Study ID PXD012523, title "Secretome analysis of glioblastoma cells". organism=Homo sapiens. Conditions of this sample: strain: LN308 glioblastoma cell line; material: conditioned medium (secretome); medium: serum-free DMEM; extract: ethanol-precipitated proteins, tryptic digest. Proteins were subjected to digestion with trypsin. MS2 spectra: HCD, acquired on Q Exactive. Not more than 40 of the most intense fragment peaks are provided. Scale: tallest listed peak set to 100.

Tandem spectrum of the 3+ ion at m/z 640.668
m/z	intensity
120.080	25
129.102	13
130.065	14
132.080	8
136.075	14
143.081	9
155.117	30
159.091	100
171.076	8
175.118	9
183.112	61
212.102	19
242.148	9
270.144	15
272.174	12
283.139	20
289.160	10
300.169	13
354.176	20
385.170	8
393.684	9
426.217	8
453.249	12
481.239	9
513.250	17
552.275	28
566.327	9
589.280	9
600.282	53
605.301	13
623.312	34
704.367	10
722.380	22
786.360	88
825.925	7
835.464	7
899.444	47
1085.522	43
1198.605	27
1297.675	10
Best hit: [+26.0157]-VGSPNAAVLWLWSSHNR
How sure: high
PTMs: an acetaldehyde adduct on the N-terminus
Calculated monoisotopic mass: 1918.9802 Da
Bond coverage: 14 of 16
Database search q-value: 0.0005
Neutral mass: 1918.982 Da
Stretches of unproven order: V1-G2, P4-N5
Assignments: 143.081 int. AA, 155.117 a2, 159.091 imm W, 175.118 y1, 183.112 b2, 212.102 int. PN, 242.148 a3, 270.144 b3, 272.174 int. LW-CO, 283.139 int. PNA, 289.160 y2, 300.169 int. LW, 354.176 int. PNAA, 385.170 y6-NH3^2, 393.684 y6^2, 426.217 y3, 481.239 b5, 513.250 y4, 552.275 b6, 566.327 int. PNAAVL, 600.282 y5, 605.301 b7-H2O, 623.312 b7, 704.367 b8-H2O, 722.380 b8, 786.360 y6, 825.925 y14^2, 835.464 b9, 899.444 y7, 1085.522 y8, 1198.605 y9, 1297.675 y10